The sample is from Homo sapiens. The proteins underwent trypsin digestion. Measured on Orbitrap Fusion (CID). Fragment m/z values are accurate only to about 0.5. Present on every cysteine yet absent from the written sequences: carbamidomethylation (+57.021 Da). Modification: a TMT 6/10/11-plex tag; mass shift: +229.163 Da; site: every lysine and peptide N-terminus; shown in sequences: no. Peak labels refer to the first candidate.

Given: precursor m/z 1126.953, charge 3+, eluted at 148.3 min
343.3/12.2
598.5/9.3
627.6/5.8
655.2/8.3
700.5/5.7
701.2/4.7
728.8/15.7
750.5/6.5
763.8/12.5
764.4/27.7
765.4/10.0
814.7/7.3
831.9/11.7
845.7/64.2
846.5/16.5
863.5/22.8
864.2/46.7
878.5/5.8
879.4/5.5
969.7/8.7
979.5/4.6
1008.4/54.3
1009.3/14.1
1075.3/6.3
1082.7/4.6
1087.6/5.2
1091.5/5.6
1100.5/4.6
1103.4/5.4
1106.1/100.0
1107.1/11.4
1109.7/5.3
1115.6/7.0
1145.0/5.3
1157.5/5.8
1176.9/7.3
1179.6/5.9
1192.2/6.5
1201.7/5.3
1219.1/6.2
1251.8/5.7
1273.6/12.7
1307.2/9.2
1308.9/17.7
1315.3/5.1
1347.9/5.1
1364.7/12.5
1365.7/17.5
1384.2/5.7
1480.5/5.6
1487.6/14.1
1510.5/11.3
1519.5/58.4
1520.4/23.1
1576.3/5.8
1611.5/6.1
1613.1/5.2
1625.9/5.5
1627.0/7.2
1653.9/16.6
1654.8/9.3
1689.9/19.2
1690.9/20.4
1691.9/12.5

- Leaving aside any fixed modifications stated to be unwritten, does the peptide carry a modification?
  Yes, as follows: oxidation on M23.

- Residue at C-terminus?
  That is arginine (R).

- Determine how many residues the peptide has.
  25 amino acid residues.

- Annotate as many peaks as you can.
  764.4 is y6; 1091.5 is y9; 1364.7 is y11; 1689.9 is y14; 1384.2 is y21^2; 343.3 is b1; 969.7 is b5; 598.5 is b7^2; 1308.9 is b8; 655.2 is b8^2; 728.8 is b9^2; 1008.4 is b14^2; 1145.0 is b16^2; 1192.2 is b17-18^2; 845.7 is y14^2 or b11^2; 765.4 is y6+i; 1690.9 is y14+i

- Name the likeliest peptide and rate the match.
  IPTAKPELFAYPLDWSIVDSILM[Oxidation]ER, 99%